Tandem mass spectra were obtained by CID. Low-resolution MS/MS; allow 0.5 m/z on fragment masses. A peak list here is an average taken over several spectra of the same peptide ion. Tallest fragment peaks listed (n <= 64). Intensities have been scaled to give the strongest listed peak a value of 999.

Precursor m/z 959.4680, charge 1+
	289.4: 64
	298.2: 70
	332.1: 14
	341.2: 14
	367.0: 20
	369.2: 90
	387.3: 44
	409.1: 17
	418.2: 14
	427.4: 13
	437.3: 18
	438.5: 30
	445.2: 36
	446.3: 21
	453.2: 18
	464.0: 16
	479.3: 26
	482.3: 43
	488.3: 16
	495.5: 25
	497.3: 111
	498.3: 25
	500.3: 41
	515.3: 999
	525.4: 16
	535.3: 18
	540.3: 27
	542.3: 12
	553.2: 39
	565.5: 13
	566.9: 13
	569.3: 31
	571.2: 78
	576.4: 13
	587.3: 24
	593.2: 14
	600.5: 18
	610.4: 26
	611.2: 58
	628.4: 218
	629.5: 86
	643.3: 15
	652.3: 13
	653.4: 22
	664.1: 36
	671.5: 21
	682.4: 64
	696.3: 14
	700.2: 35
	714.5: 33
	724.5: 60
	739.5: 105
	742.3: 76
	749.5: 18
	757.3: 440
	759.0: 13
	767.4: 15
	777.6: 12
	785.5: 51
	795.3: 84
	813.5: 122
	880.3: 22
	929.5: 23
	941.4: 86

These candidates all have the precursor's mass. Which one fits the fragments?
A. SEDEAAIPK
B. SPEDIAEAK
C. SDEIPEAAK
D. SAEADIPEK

Choice C, SDEIPEAAK. Compare the matched b and y ions: 3 for A, 4 for B, 11 for C and 2 for D.

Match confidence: near certain, 99%
Fragment matches: [(497.3, "y5-H2O"), (498.3, "y5-H2O+i"), (515.3, "y5"), (628.4, "y6"), (629.5, "y6+i"), (739.5, "y7-H2O"), (757.3, "y7"), (795.3, "b8-H2O"), (813.5, "b8"), (941.4, "parent-H2O")]